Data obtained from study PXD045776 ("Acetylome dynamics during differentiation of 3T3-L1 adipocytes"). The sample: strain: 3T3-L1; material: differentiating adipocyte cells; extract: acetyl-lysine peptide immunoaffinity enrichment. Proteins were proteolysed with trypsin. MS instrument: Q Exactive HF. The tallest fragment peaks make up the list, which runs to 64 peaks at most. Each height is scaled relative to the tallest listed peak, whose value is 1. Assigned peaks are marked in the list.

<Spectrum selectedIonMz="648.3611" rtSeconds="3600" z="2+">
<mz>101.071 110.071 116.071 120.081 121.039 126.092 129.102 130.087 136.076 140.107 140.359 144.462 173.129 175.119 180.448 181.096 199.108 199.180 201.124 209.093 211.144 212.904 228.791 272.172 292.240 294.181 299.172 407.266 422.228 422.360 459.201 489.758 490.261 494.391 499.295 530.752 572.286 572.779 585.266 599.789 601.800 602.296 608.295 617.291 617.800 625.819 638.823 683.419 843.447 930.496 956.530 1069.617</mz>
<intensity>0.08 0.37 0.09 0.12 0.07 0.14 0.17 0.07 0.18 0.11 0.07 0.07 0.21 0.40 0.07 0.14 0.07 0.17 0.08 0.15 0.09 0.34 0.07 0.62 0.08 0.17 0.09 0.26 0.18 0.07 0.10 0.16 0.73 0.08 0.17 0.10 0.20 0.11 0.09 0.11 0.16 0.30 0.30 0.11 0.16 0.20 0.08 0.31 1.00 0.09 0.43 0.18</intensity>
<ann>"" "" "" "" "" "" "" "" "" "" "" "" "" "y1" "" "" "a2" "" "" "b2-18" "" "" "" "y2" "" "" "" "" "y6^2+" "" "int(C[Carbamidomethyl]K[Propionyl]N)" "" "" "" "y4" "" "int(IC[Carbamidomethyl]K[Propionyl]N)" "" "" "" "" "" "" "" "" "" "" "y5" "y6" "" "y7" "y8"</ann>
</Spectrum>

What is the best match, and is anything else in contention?
EPIIC[Carbamidomethyl]K[Propionyl]NIPR, 90%

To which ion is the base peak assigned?
The identity of the m/z 843.447 peak is y6: the last 6 residues (CKNIPR), charge 1+.

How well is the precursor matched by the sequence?
The computed m/z is 648.3606; the error is therefore +0.7 ppm.